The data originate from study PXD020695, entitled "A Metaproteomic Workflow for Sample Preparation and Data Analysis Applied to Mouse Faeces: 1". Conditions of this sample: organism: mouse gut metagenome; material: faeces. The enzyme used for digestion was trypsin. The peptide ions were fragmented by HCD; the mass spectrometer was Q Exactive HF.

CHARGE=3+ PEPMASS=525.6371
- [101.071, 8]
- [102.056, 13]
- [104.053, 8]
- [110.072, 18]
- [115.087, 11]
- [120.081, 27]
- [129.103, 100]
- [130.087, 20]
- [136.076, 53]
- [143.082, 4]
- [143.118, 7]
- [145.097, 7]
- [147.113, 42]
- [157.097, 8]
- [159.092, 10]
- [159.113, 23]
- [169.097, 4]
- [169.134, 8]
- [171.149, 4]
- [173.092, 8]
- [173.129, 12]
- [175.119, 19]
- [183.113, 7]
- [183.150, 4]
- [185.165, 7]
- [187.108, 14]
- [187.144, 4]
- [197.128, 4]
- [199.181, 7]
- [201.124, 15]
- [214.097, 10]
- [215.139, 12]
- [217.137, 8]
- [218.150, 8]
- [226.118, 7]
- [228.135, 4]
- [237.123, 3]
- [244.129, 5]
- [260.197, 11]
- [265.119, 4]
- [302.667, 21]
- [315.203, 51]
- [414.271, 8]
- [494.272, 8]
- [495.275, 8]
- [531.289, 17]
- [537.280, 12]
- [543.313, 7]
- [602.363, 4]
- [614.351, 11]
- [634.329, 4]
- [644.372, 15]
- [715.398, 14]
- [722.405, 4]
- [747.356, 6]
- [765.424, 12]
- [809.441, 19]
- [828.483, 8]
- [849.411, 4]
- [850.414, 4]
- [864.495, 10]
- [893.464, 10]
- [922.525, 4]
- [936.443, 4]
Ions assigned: 129.103: y(1)-H2O | 315.203: y(3) | 147.113: y(1) | 130.087: y(1)-NH3 | 110.072: imm(H) | 201.124: b(2) | 715.398: y(7) | 102.056: imm(E) | 537.280: b(5) | 173.129: a(2) | 614.351: y(6) | 101.071: imm(Q) | 414.271: y(4) | 218.150: y(2) | 828.483: y(8) | 543.313: y(5) | 183.113: b(2)-H2O | 722.405: y(14)-H2O^2 | 634.329: b(6)
Peptide matches: {"LSAHQPIITAEVPAK": "99%"}
PTMs: none
Elemental formula: C71H119N19O21
Monoisotopic mass: 1573.8828 Da
Mass error: +4.2 ppm
Explained intensity: 45%
Backbone bonds with an ion: 11 of 14
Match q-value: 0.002
Order not shown by the fragments: L1-S2, A3-Q5